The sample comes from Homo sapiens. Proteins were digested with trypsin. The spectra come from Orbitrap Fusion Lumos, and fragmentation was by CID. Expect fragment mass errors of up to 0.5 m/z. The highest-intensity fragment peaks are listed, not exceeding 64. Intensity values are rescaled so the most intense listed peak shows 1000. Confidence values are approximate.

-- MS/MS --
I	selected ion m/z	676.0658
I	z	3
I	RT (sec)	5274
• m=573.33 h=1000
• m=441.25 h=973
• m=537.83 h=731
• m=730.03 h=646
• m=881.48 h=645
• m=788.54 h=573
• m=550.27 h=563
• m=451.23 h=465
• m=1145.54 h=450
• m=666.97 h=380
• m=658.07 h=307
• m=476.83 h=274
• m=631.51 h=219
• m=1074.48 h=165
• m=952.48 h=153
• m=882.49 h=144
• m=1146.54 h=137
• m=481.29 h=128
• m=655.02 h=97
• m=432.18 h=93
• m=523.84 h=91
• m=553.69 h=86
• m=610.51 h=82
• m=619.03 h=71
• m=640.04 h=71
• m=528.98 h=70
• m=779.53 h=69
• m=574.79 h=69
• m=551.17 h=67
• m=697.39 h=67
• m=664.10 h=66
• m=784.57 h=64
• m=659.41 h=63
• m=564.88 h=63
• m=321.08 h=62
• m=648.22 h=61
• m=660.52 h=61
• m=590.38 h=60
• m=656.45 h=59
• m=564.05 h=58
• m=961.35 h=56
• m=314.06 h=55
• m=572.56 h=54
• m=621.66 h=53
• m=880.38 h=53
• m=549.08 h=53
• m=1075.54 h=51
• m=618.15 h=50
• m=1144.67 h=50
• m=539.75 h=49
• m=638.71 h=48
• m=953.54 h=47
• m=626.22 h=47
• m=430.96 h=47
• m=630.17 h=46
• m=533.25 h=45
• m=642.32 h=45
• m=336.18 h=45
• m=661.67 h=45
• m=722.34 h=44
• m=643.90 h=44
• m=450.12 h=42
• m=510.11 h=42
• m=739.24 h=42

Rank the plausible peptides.
[TMTpro]-LAETQNIAPSFVK[TMTpro]
ID confidence: 99%
Not ruled out: nothing close

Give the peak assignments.
y1 +K[TMTpro]	451.23
y2 +V	550.27
y3 +F	697.39
y5 +PS	881.48
y5^2	441.25
y6 +A	952.48
y6^2	476.83
b6	961.35
b6^2	481.29
b7 +I	1074.48
b7^2	537.83
b8 +A	1145.54
b8^2	573.33
b12^2	788.54
b11-H2O^2	730.03
y2 M+1	551.17
y5 M+1	882.49
y6 M+1	953.54
b7 M+1	1075.54
b8 M+1	1146.54

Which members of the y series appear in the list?
y1, y2, y3, y5 and y6.

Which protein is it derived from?
ATP-dependent zinc metalloprotease YME1L1 (YME1L1, Q96TA2), residues 225 to 237.

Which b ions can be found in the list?
b6, b7, b8 and b12.

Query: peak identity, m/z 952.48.
Identity of m/z 952.48: y6 - the last 6 residues (APSFVK), charge 1+.